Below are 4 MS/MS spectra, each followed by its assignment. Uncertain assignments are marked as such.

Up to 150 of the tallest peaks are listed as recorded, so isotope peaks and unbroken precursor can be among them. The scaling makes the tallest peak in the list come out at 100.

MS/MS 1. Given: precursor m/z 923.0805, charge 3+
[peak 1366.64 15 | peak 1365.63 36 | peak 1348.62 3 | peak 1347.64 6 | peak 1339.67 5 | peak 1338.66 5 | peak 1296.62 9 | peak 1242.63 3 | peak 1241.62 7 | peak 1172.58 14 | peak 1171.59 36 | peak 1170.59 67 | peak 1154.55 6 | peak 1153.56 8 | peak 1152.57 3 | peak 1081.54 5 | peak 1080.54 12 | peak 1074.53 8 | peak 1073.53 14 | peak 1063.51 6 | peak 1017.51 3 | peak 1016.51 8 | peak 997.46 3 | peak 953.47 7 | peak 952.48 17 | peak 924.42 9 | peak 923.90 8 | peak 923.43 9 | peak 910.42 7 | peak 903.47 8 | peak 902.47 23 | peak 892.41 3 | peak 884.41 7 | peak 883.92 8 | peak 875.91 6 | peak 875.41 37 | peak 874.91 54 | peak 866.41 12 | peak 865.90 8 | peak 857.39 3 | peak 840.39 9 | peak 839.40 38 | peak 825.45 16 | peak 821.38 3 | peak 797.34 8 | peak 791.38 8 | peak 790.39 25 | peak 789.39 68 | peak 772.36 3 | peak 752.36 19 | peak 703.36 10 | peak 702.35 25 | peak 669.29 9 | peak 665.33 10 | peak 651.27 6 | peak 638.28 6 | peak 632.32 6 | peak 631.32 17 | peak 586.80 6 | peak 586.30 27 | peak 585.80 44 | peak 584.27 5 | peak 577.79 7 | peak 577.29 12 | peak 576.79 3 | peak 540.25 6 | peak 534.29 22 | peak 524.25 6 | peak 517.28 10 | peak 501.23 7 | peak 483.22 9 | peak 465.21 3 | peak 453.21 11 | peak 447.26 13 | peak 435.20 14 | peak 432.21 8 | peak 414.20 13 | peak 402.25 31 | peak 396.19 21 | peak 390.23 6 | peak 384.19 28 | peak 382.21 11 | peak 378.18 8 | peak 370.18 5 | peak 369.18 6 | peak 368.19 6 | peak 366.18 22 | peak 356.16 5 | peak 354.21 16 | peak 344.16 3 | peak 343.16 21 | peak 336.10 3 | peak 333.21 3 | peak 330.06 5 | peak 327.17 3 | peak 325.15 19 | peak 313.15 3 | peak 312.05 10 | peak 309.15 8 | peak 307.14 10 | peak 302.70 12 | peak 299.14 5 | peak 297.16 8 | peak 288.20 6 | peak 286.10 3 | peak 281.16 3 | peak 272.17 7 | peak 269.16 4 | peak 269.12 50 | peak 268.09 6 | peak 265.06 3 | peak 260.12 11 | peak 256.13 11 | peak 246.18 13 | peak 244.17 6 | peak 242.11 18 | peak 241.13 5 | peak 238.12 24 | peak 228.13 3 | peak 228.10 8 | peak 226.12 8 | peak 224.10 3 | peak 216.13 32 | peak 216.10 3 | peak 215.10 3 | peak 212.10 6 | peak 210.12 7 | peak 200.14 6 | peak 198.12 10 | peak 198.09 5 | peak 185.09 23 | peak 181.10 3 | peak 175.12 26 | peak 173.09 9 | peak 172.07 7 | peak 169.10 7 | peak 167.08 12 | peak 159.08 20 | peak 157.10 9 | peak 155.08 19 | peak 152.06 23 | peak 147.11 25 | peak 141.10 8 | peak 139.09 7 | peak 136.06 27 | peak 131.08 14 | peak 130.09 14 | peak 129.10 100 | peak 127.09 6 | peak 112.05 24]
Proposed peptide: SATTASTNGANGASAS[Phospho]PAPGNLSANDNIR (confidence 0.60); else SATTASTNGANGAS[Phospho]ASPAPGNLSANDNIR (confidence 0.15); else SATTAS[Phospho]TNGANGASASPAPGNLSANDNIR (confidence 0.10); else SATTAST[Phospho]NGANGASASPAPGNLSANDNIR (confidence 0.10)
Too few site-determining ions to place the modification firmly.
Neutral mass: 2766.220 Da
What each peak is under the best match: [(131.08, "a2"), (159.08, "b2"), (175.12, "y1"), (198.09, "internal-GAS-H2O"), (216.10, "internal-GAS"), (226.12, "internal-APG"), (242.11, "b3-H2O"), (260.12, "b3"), (269.12, "internal-PGN"), (288.20, "y2"), (336.10, "internal-AS[Phospho]P"), (343.16, "b4-H2O"), (344.16, "b4-H2O 13C"), (402.25, "y3"), (414.20, "b5-H2O"), (432.21, "b5"), (501.23, "b6-H2O"), (517.28, "y4"), (576.79, "y11-H2O^2+"), (577.29, "y11-NH3^2+"), (577.79, "y11-NH3^2+ 13C"), (585.80, "y11^2+"), (586.30, "y11^2+ 13C"), (586.80, "y11^2+ 13C2"), (631.32, "y5"), (632.32, "y5 13C"), (702.35, "y6"), (703.36, "y6 13C"), (772.36, "y7-NH3"), (789.39, "y7"), (790.39, "y7 13C"), (902.47, "y8"), (903.47, "y8 13C"), (1016.51, "y9"), (1017.51, "y9 13C"), (1073.53, "y10"), (1074.53, "y10 13C"), (1152.57, "y11-H2O"), (1153.56, "y11-NH3"), (1170.59, "y11"), (1171.59, "y11 13C"), (1172.58, "y11 13C2"), (1241.62, "y12"), (1242.63, "y12 13C")]

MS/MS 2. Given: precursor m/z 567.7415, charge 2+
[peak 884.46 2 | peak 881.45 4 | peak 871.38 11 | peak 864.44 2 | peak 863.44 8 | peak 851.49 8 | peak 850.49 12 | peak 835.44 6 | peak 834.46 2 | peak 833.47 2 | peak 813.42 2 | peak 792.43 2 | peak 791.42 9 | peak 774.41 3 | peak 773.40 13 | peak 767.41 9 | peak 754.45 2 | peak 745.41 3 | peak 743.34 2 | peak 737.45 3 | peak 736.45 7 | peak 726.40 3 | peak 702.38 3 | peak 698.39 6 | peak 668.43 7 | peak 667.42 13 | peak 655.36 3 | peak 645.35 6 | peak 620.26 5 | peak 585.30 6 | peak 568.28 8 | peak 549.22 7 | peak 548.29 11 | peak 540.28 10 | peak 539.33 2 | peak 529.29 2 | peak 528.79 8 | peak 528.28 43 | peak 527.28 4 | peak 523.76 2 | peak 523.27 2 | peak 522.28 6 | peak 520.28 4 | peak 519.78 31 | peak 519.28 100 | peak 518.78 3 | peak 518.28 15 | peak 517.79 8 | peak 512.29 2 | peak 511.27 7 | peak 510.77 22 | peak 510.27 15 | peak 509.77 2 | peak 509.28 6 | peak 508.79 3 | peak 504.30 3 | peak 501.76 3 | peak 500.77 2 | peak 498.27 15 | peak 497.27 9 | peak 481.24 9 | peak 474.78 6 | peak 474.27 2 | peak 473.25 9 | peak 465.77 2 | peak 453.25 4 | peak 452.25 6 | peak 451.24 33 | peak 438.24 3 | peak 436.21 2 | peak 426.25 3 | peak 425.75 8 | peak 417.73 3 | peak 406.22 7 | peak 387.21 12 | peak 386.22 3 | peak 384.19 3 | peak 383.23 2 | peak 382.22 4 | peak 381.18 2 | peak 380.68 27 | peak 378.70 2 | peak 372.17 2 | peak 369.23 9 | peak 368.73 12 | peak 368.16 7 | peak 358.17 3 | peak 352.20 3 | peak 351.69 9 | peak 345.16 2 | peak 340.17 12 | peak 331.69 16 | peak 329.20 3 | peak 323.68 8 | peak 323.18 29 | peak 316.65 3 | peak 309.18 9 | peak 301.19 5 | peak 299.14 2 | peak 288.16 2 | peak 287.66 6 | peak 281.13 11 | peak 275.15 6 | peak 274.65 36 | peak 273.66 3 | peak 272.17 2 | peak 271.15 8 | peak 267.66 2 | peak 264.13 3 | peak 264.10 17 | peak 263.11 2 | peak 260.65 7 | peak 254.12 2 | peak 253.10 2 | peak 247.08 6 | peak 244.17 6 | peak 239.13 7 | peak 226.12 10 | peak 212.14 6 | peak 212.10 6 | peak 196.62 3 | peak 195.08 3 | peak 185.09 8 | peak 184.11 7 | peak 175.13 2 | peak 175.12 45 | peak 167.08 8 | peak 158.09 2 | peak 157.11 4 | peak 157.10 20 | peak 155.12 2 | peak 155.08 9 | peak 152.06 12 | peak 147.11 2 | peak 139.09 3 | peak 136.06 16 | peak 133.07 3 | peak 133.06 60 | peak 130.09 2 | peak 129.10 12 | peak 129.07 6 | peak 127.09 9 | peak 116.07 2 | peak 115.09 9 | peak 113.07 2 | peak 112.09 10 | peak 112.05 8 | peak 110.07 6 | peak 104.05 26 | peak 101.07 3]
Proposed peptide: AGPRS[Phospho]PPQMN (confidence 0.99)
Modified residues: phosphorylation on S5
Molecular formula: C43H72N15O17PS
Bond coverage: 7 of 9
Neutral mass: 1133.468 Da
What each peak is: [(101.07, "a2"), (104.05, "Imm-M"), (112.09, "Imm-R-NH3"), (129.07, "b2"), (133.06, "y1"), (226.12, "b3"), (247.08, "y2-NH3"), (264.10, "y2"), (274.65, "b6-H3PO4^2+"), (275.15, "b6-H3PO4^2+ 13C"), (323.18, "b7-H3PO4^2+"), (323.68, "b7-H3PO4^2+ 13C"), (372.17, "b7^2+"), (382.22, "b4"), (383.23, "b4 13C"), (387.21, "b8-H3PO4^2+"), (451.24, "b5-H3PO4"), (452.25, "b5-H3PO4 13C"), (453.25, "b5-H3PO4 13C2"), (548.29, "b6-H3PO4"), (549.22, "b5"), (645.35, "b7-H3PO4"), (743.34, "b7"), (773.40, "b8-H3PO4"), (871.38, "b8")]

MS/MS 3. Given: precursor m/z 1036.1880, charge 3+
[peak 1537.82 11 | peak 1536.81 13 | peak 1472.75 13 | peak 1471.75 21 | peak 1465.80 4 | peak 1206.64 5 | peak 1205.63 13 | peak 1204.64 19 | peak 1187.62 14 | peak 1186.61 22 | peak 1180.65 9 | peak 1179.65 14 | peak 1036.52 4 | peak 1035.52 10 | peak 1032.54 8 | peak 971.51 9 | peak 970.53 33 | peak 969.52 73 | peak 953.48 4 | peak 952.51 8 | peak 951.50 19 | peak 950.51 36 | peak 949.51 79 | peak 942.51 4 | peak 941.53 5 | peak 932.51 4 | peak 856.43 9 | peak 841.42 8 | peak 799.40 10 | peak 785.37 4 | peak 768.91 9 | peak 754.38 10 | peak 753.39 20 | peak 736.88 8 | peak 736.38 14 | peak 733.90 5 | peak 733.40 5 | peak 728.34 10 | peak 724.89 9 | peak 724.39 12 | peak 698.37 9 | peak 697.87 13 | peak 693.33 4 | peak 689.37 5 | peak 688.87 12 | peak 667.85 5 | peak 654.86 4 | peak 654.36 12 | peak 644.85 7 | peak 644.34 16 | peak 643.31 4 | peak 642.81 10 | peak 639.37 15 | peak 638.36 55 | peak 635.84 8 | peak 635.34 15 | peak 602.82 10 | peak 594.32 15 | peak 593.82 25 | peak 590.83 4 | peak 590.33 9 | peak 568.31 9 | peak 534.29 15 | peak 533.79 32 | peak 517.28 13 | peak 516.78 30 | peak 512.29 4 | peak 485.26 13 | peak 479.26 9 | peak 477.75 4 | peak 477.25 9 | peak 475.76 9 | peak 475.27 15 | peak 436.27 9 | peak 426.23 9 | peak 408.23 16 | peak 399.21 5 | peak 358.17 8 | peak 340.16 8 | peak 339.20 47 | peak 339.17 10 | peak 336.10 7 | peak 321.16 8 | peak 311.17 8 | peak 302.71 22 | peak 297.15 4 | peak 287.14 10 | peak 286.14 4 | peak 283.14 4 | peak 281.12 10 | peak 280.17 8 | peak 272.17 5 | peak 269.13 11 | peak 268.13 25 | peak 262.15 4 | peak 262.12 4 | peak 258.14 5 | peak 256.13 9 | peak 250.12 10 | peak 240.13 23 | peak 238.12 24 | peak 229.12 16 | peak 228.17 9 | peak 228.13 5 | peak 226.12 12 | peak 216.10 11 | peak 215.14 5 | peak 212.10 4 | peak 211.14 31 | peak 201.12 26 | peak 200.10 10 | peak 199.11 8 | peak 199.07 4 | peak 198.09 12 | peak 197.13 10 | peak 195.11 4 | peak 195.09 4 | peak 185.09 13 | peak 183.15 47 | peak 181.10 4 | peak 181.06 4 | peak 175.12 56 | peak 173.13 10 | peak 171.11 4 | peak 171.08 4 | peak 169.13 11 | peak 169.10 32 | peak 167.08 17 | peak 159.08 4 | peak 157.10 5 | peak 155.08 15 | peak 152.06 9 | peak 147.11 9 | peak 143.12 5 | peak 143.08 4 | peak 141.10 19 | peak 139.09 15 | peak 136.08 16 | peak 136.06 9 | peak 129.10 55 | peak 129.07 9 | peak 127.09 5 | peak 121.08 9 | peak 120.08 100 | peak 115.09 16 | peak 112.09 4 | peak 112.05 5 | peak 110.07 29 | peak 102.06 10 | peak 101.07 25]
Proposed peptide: KLGHSEFGLPIQSAAPSTPGT[Phospho]PVDSTFKR at M+1 (confidence 0.85); else KLGHSEFGLPIQSAAPST[Phospho]PGTPVDSTFKR at M+1 (confidence 0.10)
Too few site-determining ions to place the modification firmly.
Modified residues: phosphorylation on T21
Molecular formula: C135H214N37O45P
Bond coverage: 17 of 28
Neutral mass: 3105.542 Da (M+1 peak)
What each peak is under the best match: [(101.07, "Imm-Q"), (102.06, "Imm-E"), (110.07, "Imm-H"), (112.09, "Imm-R-NH3"), (115.09, "internal-AA-CO"), (120.08, "Imm-F"), (121.08, "Imm-F 13C"), (127.09, "internal-PG-CO"), (141.10, "b3-H2O^2+"), (143.08, "internal-AA"), (143.12, "internal-LG-CO"), (155.08, "internal-PG"), (157.10, "internal-PS-CO"), (159.08, "internal-SA"), (167.08, "internal-PS-H2O"), (169.10, "internal-AP"), (169.13, "internal-PV-CO"), (171.11, "internal-LG"), (175.12, "y1"), (181.10, "internal-TP-H2O"), (183.15, "internal-LP-CO"), (185.09, "internal-PS"), (195.09, "internal-GH"), (197.13, "internal-PV"), (198.09, "internal-QS-H2O"), (199.11, "internal-TP"), (211.14, "internal-LP"), (216.10, "internal-QS"), (238.12, "internal-APS-H2O"), (240.13, "internal-AAP"), (256.13, "internal-APS"), (262.15, "b5^2+"), (268.13, "internal-PST-H2O"), (269.13, "internal-QSA-H2O"), (286.14, "internal-PST"), (287.14, "internal-QSA"), (311.17, "y5-NH3^2+"), (336.10, "internal-PGT[Phospho]"), (339.20, "internal-PIQ"), (358.17, "internal-QSAA"), (426.23, "internal-PIQS"), (436.27, "b4"), (475.27, "y8^2+"), (485.26, "b9^2+"), (516.78, "y9-H3PO4^2+"), (517.28, "y9-H3PO4^2+ 13C"), (533.79, "b10^2+"), (534.29, "b10^2+ 13C"), (568.31, "internal-PIQSAA"), (590.33, "b11^2+"), (590.83, "b11^2+ 13C"), (593.82, "y11-H3PO4^2+"), (594.32, "y11-H3PO4^2+ 13C"), (638.36, "y5"), (639.37, "y5 13C"), (642.81, "y11^2+"), (643.31, "y11^2+ 13C"), (644.34, "y12-H3PO4^2+"), (644.85, "y12-H3PO4^2+ 13C"), (654.36, "b12^2+"), (688.87, "b13-H2O^2+"), (689.37, "b13-H2O^2+ 13C"), (693.33, "y12^2+"), (697.87, "b13^2+"), (698.37, "b13^2+ 13C"), (724.39, "b14-H2O^2+"), (724.89, "b14-H2O^2+ 13C"), (733.40, "b14^2+"), (733.90, "b14^2+ 13C"), (753.39, "y6"), (768.91, "b15^2+"), (785.37, "y14^2+"), (799.40, "b7"), (856.43, "b8"), (941.53, "a9"), (949.51, "y8"), (950.51, "y8 13C"), (951.50, "b9-H2O"), (952.51, "b9-H2O 13C"), (969.52, "b9"), (970.53, "b9 13C"), (971.51, "y19-H3PO4^2+"), (1032.54, "y9-H3PO4"), (1179.65, "b11"), (1180.65, "b11 13C"), (1186.61, "y11-H3PO4"), (1187.62, "y11-H3PO4 13C"), (1465.80, "b14"), (1471.75, "y14-H3PO4"), (1472.75, "y14-H3PO4 13C"), (1536.81, "b15"), (1537.82, "b15 13C")]

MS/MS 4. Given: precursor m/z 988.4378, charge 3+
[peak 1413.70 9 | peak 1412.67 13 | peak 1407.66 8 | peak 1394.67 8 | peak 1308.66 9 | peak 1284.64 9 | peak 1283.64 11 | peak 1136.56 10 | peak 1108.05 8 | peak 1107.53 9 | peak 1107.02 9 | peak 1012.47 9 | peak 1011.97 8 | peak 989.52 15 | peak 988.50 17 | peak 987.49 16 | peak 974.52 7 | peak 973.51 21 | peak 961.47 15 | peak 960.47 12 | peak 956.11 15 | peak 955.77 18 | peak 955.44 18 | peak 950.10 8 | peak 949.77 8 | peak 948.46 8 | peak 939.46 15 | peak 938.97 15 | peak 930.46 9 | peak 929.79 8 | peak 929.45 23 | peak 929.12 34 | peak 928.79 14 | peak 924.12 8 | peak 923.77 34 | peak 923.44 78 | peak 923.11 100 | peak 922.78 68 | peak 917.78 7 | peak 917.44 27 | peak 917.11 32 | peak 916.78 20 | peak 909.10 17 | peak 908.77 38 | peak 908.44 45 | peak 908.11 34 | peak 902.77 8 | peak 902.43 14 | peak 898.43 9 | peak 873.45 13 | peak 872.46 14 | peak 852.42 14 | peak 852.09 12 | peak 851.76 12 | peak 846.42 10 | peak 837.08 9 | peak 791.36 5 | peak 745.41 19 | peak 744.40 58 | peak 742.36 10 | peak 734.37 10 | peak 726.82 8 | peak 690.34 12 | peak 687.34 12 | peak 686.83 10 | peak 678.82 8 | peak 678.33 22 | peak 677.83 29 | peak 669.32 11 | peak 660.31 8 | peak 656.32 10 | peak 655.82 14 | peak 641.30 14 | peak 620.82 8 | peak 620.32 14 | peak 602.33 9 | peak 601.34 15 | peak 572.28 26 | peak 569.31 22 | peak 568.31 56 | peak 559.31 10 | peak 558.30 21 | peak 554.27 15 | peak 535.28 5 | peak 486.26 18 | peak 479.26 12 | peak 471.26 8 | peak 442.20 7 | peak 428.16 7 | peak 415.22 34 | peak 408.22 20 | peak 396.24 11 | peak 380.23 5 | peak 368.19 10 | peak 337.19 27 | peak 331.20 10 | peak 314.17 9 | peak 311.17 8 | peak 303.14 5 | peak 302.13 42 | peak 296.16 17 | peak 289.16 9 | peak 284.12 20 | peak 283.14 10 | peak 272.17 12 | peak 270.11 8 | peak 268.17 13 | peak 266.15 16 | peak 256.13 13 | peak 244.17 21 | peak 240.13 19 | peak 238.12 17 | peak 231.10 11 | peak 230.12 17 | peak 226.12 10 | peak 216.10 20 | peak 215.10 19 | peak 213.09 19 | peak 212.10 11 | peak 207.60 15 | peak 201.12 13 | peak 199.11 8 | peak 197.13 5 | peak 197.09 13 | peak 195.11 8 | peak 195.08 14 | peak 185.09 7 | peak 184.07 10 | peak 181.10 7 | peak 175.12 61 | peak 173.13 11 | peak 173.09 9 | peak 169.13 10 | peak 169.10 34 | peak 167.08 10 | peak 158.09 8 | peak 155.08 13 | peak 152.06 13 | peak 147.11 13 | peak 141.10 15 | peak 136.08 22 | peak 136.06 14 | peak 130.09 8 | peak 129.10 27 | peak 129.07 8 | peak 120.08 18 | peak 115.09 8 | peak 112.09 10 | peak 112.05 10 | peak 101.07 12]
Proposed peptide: SGSPSRPVY[Phospho]RTS[Phospho]DEFYTQPASSLNR at M+1 (confidence 0.15); else S[Phospho]GSPSRPVYRTS[Phospho]DEFYTQPASSLNR at M+1 (confidence 0.15); else SGS[Phospho]PSRPVYRTS[Phospho]DEFYTQPASSLNR at M+1 (confidence 0.10); else SGSPSRPVYRT[Phospho]S[Phospho]DEFYTQPASSLNR at M+1 (confidence 0.10)
Too few site-determining ions to place the modification firmly.
Neutral mass: 2962.292 Da (M+1 peak)
What each peak is under the best match: [(101.07, "Imm-Q"), (112.09, "Imm-R-NH3"), (120.08, "Imm-F"), (136.08, "Imm-Y"), (158.09, "y1-NH3"), (175.12, "y1"), (238.12, "internal-PAS-H2O"), (256.13, "internal-PAS"), (289.16, "y2"), (471.26, "y4-H2O"), (554.27, "b6-H2O"), (558.30, "y5-H2O"), (572.28, "b6"), (726.82, "b13-H3PO4^2+"), (744.40, "y7"), (745.41, "y7 13C"), (872.46, "y8"), (955.44, "precursor-H3PO4^3+"), (973.51, "y9"), (974.52, "y9 13C"), (1136.56, "y10"), (1283.64, "y11"), (1394.67, "y12-H2O"), (1412.67, "y12")]

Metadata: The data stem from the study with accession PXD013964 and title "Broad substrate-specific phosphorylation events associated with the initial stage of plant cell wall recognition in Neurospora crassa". Organism of origin: Neurospora crassa. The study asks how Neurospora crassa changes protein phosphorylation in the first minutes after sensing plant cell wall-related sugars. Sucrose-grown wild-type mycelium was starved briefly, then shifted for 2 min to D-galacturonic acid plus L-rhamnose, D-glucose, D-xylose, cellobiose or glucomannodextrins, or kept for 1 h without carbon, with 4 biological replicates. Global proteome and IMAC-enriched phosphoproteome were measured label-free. Protease used: trypsin. For these measurements the instrument was Q Exactive.